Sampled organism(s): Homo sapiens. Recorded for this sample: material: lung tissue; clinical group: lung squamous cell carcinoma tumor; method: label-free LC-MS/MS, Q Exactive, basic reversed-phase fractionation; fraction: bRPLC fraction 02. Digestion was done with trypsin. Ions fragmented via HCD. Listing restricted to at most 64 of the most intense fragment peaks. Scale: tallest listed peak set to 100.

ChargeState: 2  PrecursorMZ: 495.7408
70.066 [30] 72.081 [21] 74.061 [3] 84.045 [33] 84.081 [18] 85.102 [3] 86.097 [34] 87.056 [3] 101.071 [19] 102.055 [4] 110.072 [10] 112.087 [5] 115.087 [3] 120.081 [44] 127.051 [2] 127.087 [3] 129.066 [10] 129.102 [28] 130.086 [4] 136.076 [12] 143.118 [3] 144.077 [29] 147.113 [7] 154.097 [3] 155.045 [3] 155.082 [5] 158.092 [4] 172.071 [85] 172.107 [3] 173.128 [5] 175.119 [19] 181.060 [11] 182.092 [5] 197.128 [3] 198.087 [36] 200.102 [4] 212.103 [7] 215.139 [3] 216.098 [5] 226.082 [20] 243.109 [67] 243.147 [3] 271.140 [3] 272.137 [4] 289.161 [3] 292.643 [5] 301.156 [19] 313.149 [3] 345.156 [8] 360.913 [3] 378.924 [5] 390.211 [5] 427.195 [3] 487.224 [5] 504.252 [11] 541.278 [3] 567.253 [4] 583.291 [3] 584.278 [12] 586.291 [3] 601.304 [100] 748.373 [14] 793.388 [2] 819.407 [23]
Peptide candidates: {"(carb)-QAFPNTNR": "very high"}
Monoisotopic mass: 989.4679 Da
Precursor mass error: -0.9 ppm
From protein: Elongation factor 1-gamma (EEF1G, P26641)
Position in protein: 182-189
Taxon: Homo sapiens
Order not shown by the fragments: none
What each peak is:
175.119 y(1)
289.161 y(2)
390.211 y(3)
504.252 y(4)
601.304 y(5)
301.156 y(5) 2+
748.373 y(6)
819.407 y(7)
172.071 b(1)
243.109 b(2)
158.092 y(1)-NH3
272.137 y(2)-NH3
583.291 y(5)-H2O
584.278 y(5)-NH3
292.643 y(5)-NH3 2+
226.082 b(2)-NH3
144.077 a(1)
198.087 internal NT-H2O
212.103 internal PN
216.098 internal NT
313.149 internal PNT
427.195 internal PNTN
70.066 imm P
74.061 imm T
84.045 imm Q-NH3
87.056 imm N
101.071 imm Q
112.087 imm R-NH3
120.081 imm F